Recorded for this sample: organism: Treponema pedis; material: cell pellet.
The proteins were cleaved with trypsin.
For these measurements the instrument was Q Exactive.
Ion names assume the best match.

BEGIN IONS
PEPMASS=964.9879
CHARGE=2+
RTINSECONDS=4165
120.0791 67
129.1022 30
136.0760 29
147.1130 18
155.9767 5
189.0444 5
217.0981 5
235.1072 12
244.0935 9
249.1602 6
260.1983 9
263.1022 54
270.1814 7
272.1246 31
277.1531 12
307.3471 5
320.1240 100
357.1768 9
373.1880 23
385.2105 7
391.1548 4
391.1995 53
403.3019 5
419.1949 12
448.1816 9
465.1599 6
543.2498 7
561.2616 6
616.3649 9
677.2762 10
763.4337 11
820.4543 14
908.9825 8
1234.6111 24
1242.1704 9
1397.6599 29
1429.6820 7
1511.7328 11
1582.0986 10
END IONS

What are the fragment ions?
| m/z | ion |
|---|---|
| 147.1130 | y1 +K |
| 260.1983 | y2 +I |
| 616.3649 | y5 +NEI |
| 763.4337 | y6 +F |
| 820.4543 | y7 +G |
| 263.1022 | b2 +FD |
| 320.1240 | b3 +G |
| 419.1949 | b4 +V |
| 129.1022 | y1-H2O |
| 235.1072 | a2 |
| 391.1995 | a4 |
| 244.0935 | NE internal |
| 249.1602 | LY-CO internal |
| 270.1814 | GVL internal |
| 272.1246 | DGV internal |
| 277.1531 | LY internal |
| 357.1768 | NEI internal |
| 385.2105 | DGVL internal |
| 448.1816 | GFNE internal |
| 465.1599 | YADD internal |
| 120.0791 | imm(F) |
| 136.0760 | imm(Y) |

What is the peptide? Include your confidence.
FDGVLYADDIGFNEIIK
Est. probability: 0.99
Could also be: none found

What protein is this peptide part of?
Capsule assembly Wzi family protein (TPE_1931, S5ZVR6, Treponema pedis), residues 312 to 328.

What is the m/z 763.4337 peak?
The annotation at m/z 763.4337 is y6, which stands for the last 6 residues (FNEIIK), charge 1+.

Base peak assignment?
The ion at m/z 320.1240 is b3, corresponding to the first 3 residues (FDG), charge 1+.

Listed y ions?
y1, y2, y5, y6 and y7.